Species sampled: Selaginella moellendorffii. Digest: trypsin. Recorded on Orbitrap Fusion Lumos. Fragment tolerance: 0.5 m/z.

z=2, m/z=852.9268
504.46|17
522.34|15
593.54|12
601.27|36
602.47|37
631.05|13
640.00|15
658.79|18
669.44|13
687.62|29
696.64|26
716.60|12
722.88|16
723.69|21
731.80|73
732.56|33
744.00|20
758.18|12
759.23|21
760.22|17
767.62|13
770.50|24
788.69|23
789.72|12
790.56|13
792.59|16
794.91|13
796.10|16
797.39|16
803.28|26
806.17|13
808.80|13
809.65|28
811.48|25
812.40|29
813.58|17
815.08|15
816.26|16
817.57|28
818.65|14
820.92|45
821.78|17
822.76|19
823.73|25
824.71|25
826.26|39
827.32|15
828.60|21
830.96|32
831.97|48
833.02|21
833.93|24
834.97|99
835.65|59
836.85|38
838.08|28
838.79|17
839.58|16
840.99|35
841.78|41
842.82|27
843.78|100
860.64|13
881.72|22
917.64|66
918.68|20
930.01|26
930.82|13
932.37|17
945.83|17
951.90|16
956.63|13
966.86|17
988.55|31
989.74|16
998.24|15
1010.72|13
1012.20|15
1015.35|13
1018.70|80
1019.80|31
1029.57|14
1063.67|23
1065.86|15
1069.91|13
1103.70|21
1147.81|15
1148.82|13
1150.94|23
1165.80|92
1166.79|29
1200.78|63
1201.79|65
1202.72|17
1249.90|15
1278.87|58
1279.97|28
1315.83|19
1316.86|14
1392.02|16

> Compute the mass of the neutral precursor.
Result 1703.839 Da; calc: (m/z − 1.00728) × 2.

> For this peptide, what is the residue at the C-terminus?
R = arginine.

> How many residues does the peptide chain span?
It has 15 residues.

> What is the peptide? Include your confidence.
  EIALLM[Oxidation]TGEEGQELR: 0.99

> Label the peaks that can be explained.
  602.47 y5
  669.44 b6-H2O
  687.62 b6
  731.80 y6
  788.69 b7 or y14++
  860.64 y7
  917.64 y8
  918.68 y8 isotope
  956.63 b9-H2O
  1018.70 y9
  1019.80 y9 isotope
  1103.70 b10
  1165.80 y10
  1166.79 y10 isotope
  1278.87 y11
  1279.97 y11 isotope
  1392.02 y12

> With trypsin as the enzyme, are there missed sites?
None were missed.

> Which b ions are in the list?
b6 and b10.